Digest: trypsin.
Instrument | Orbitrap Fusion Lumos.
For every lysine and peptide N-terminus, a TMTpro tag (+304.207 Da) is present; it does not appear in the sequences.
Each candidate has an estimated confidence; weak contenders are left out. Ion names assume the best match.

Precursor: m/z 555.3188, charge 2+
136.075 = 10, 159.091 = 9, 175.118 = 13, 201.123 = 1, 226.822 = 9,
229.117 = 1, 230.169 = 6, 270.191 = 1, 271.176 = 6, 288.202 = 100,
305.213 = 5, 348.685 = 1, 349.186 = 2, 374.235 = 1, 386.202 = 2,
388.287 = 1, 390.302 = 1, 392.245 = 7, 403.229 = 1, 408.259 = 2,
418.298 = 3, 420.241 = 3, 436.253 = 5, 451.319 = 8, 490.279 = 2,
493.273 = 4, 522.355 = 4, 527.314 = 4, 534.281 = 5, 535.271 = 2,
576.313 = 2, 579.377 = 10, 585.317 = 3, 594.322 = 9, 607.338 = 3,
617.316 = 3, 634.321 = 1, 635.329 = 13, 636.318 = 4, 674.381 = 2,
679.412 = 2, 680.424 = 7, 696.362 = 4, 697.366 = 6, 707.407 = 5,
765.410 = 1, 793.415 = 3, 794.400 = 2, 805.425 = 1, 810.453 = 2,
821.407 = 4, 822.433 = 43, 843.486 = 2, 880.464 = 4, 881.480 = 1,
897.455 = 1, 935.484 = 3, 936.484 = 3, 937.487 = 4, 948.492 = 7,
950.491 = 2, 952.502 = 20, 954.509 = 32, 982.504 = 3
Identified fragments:
| m/z | ion |
|---|---|
| 175.118 | y1 |
| 201.123 | ID-28 internal |
| 229.117 | ID internal |
| 270.191 | y2-18 |
| 271.176 | y2-17 |
| 288.202 | y2 |
| 305.213 | tag ion |
| 386.202 | y3-17 |
| 403.229 | y3 |
| 408.259 | a1 |
| 436.253 | b1 |
| 493.273 | b2 |
| 576.313 | b3-18 |
| 594.322 | b3 |
| 674.381 | y6 |
| 679.412 | a4 |
| 707.407 | b4 |
| 822.433 | b5 |
Interpretation: MGTIDLR (confidence 0.99)
Formula: C41[13C]7H85N11[15N]2O14S
Precursor mass error: -0.4 ppm
Matched intensity: 47%
Backbone bonds with an ion: 6 of 6
Measured neutral mass: 1108.623 Da
Residues the ladder does not order: none
Another precursor seems to contribute: DNTWYTGAK, charge 3, m/z 555.30; its peaks: y1 451.319, y2 522.355, b2 534.281, y3 579.377, b3 635.329, y4 680.424, b4 821.407, y5 843.486